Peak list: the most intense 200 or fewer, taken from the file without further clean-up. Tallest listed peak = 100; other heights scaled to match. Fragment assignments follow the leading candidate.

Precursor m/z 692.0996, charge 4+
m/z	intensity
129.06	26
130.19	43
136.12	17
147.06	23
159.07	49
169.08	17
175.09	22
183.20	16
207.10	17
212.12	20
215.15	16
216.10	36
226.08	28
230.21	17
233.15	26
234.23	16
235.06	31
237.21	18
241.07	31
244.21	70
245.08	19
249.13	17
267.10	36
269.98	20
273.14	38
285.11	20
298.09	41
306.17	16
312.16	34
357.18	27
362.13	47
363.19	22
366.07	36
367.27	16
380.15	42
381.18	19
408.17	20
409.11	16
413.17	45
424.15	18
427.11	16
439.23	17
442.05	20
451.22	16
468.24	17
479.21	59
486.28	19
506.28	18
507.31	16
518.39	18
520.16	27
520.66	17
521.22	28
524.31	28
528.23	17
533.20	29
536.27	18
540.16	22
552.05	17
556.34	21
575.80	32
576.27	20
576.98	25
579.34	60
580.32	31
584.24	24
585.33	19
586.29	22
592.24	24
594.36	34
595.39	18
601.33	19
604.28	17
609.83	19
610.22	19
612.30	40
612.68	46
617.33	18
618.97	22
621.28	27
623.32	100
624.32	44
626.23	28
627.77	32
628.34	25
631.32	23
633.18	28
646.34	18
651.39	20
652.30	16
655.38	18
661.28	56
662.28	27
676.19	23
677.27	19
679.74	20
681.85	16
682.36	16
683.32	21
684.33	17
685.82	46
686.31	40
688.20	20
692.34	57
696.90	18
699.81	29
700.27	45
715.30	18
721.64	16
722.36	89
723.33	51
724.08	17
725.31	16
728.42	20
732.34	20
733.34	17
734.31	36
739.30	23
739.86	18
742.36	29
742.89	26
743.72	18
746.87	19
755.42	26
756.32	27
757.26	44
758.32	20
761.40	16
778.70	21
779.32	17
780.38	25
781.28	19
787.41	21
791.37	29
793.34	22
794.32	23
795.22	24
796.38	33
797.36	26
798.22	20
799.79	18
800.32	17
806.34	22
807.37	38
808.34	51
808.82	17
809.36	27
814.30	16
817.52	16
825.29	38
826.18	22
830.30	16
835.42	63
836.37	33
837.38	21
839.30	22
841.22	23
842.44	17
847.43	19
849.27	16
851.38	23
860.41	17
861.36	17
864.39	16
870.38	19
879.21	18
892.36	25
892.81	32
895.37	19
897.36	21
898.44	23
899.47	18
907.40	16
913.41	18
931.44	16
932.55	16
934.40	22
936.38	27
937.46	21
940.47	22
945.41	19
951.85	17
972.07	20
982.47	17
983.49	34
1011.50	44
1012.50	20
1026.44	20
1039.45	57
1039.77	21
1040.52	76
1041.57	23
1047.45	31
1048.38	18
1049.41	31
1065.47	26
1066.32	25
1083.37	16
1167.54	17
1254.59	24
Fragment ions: y1 (147.06) | y2 (244.21) | y3 (357.18) | y4 (486.28) | y5 (623.32) | y6 (722.36) | y7 (835.42) | y8 (982.47) | y9 (1039.45) | y10 (1167.54) | y11 (1254.59) | y11²⁺ (627.77) | b2 (169.08) | b3 (298.09) | b4 (427.11) | b6 (661.28) | b7 (808.34) | b8 (936.38) | b9 (1065.47) | b11²⁺ (700.27) | b12²⁺ (756.32) | b15²⁺ (892.81) | y1-H2O (129.06) | b9-H2O (1047.45) | W immonium (159.07) | y5+i (624.32) | b6+i (662.28) | y6+i (723.33) | y7+i (836.37)
Assignment: [Gln->pyro-Glu]-QGEEPHFKEWFLSQGFIVHELPK
Assignment confidence: confident, 99%
Molecular formula: C132H185N31O35
Theoretical neutral mass: 2764.3649 Da
Bonds covered: 19 of 22
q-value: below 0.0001
Protein match: ornithine cyclodeaminase (Tery_4659, Q10VU6)
Protein positions: 91-113
Species: Trichodesmium erythraeum
Measured neutral mass: 2764.369 Da
Residues whose order the peaks leave open: Q1-G2, P5-H6, W10-F11

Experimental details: The origin of the sample is Trichodesmium erythraeum IMS101. Experimental condition: strain: IMS101. enzyme=trypsin. Acquired on Orbitrap Fusion. Fragment masses are of low resolution, good to about 0.5 m/z.